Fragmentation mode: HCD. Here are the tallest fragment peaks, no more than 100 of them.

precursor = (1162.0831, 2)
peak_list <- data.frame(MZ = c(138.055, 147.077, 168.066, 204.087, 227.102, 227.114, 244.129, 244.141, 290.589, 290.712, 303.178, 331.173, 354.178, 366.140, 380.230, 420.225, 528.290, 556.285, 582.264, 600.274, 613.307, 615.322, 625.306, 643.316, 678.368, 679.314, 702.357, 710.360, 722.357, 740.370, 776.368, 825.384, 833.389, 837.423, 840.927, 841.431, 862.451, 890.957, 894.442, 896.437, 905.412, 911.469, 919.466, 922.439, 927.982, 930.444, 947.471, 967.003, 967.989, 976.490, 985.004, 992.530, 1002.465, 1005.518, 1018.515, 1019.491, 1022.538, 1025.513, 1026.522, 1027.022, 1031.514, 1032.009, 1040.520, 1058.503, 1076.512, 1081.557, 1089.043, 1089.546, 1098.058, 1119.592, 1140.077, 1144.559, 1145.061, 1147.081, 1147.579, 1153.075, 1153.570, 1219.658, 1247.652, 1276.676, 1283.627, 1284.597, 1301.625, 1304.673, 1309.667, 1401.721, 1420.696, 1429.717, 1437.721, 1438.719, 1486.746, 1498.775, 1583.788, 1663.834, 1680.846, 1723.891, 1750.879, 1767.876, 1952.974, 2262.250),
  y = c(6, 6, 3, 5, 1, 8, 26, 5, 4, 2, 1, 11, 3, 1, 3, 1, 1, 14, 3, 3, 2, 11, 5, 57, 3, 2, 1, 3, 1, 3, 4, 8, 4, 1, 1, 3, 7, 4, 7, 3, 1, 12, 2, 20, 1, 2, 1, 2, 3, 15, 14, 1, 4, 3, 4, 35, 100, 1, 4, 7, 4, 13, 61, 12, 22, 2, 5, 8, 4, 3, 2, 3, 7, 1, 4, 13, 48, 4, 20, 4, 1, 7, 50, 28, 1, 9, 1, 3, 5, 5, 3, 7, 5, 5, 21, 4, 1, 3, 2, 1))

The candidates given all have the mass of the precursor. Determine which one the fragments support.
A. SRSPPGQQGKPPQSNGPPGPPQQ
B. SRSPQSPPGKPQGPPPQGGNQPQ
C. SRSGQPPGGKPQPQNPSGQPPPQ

B
How many b and y ions does each candidate match? 8 for A, 34 for B and 8 for C.

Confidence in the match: firm, 99%
Matched peaks: y1 (147.08), y2 (244.13), y6 (600.27), y8 (825.38), y9 (922.44), y10 (1019.49), y11 (1076.51), y13 (1301.63), y14 (1429.72), y15 (1486.75), y16 (1583.79), y17 (1680.85), y17 2+ (840.93), y18 (1767.88), b2 (244.14), b3 (331.17), b5 (556.29), b6 (643.32), b7 (740.37), b8 (837.42), b9 (894.44), b10 (1022.54), b11 (1119.59), b12 (1247.65), b13 (1304.67), b14 (1401.72), b15 (1498.78), b17 (1723.89), b17 2+ (862.45), b18 2+ (890.96), b19 2+ (919.47), b20 2+ (976.49), b21 2+ (1040.52), b22 2+ (1089.04), y2-NH3 (227.10), y3-H2O (354.18), y9-NH3 (905.41), y10-NH3 (1002.47), y13-NH3 (1284.60), y17-NH3 (1663.83), b2-NH3 (227.11), b6-H2O (625.31), b7-H2O (722.36), b10-NH3 (1005.52), b12-H2O 2+ (615.32), b21-H2O 2+ (1031.51), b21-NH3 2+ (1032.01), a3 (303.18), a5 (528.29), a12 (1219.66), a13 (1276.68), parent-H2O 2+ (1153.08), parent-NH3 2+ (1153.57), int. PPGK (380.23), int. PPPQ (420.23), int. PQGGNQ (582.26), b22 2+ isotope (1089.55)